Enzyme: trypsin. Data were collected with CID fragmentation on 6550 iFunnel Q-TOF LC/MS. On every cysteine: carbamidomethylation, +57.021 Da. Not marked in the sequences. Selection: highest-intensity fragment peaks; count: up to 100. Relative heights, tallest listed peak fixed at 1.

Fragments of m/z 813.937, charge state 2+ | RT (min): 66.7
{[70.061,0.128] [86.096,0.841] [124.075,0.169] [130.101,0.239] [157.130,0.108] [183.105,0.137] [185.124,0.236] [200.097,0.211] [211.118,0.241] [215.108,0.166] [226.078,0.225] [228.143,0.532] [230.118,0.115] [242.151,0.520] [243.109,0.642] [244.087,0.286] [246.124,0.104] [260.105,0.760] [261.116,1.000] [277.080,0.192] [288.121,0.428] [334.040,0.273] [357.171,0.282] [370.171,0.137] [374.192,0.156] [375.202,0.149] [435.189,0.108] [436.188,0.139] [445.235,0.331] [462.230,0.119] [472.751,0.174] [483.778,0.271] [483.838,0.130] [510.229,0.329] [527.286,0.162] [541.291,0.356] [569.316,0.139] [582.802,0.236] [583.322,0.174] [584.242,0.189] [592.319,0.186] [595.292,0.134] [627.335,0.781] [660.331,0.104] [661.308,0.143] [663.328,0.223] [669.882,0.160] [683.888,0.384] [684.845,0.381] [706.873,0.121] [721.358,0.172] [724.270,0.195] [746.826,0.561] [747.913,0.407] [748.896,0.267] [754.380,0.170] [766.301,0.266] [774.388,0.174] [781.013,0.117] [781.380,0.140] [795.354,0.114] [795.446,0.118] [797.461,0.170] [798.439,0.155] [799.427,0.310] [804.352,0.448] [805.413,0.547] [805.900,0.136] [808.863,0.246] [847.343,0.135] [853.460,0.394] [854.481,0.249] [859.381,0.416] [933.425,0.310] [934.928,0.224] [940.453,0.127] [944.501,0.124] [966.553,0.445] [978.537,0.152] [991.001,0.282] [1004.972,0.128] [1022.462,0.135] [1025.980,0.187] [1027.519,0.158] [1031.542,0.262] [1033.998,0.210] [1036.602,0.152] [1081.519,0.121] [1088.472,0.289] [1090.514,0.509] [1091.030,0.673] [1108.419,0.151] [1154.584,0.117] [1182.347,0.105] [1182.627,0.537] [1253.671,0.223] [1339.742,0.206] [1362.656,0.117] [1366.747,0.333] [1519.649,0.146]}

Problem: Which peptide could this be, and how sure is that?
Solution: ARPIMNAVLSEAIQN, very high

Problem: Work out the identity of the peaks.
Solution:
261.116 y2
445.235 y4
661.308 y6
774.388 y7
944.501 y9
228.143 b2
569.316 b5
853.460 b8
966.553 b9
483.778 b9^2
527.286 b10^2
1182.627 b11
1253.671 b12
627.335 b12^2
1366.747 b13
683.888 b13^2
747.913 b14^2
243.109 y2-H2O
357.171 y3-NH3
211.118 b2-NH3
582.802 b11-H2O^2
805.413 parent-NH3^2
86.096 Imm-L/I

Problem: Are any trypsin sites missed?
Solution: None were missed.

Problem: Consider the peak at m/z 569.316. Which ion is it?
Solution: The ion b5 accounts for m/z 569.316: the first 5 residues (ARPIM), charge 1+.